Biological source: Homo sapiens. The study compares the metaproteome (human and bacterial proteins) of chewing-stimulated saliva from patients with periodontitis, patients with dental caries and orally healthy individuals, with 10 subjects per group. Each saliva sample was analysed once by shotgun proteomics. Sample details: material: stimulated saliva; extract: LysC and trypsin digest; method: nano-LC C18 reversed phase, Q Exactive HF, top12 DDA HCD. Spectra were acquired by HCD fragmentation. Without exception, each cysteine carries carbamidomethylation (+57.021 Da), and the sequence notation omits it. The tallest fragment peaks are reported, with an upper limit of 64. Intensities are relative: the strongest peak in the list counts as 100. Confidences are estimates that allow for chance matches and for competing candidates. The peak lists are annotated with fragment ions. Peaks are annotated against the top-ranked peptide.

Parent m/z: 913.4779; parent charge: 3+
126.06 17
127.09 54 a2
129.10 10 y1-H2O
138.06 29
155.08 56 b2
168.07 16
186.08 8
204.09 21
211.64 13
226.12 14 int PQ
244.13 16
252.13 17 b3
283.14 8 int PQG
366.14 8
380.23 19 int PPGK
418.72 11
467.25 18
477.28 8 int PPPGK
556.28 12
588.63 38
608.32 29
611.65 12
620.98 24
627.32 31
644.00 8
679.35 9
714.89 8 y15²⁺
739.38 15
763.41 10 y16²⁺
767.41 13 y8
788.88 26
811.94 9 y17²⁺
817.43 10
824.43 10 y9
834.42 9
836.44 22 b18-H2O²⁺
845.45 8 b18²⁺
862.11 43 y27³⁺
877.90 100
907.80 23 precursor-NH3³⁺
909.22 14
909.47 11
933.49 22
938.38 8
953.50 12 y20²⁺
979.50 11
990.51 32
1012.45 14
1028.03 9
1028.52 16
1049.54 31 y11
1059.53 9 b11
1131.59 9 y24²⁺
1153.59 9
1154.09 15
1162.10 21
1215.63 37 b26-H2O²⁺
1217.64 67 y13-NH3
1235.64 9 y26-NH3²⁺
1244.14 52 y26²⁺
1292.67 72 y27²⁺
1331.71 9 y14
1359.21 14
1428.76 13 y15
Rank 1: GPPPQGGNKPQ[Deamidated]GPPPPGKPQGPPPQGGSK
Estimated probability: 75%
Other contenders: GPPPQGGN[Deamidated]KPQGPPPPGKPQGPPPQGGSK, probability 15%
The peaks do not settle the modification site.
Protein: Basic salivary proline-rich protein 2 (PRB2, P02812)